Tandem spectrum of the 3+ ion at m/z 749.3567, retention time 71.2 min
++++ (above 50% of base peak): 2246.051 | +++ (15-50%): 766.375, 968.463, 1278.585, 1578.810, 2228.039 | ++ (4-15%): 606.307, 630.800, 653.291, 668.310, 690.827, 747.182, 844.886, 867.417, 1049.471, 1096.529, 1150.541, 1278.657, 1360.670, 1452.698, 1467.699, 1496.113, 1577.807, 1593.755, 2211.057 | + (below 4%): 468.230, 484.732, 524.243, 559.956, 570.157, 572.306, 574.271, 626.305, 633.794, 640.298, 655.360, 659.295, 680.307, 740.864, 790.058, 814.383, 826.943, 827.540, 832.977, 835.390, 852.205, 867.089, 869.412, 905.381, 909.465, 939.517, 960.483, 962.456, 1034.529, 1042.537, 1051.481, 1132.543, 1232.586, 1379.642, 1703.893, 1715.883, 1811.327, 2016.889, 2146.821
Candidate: PPRPEIDEDTQTTLEDFSR (prob. 90%)
Formula: C95H148N26O37
Explained intensity: 51%
Termini: one end was not made by the enzyme
Residues whose order the peaks leave open: P1-E5, I6-D9, D16-R19
Labelled peaks:
524.243,y4
653.291,y5
766.375,y6
867.417,y7
968.463,y8
484.732,y8(2+)
1096.529,y9
835.390,y14(2+)
1049.471,b9
1150.541,b10
1278.585,b11
1379.642,b12
740.864,b13(2+)
1593.755,b14
1132.543,b10-18
630.800,b11-18(2+)
2246.051,precursor

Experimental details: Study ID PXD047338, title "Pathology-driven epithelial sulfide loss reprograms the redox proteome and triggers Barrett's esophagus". Sample: Homo sapiens. Experimental condition: material: esophageal biopsy. Proteins were digested with trypsin. For these measurements the instrument was timsTOF Pro 2.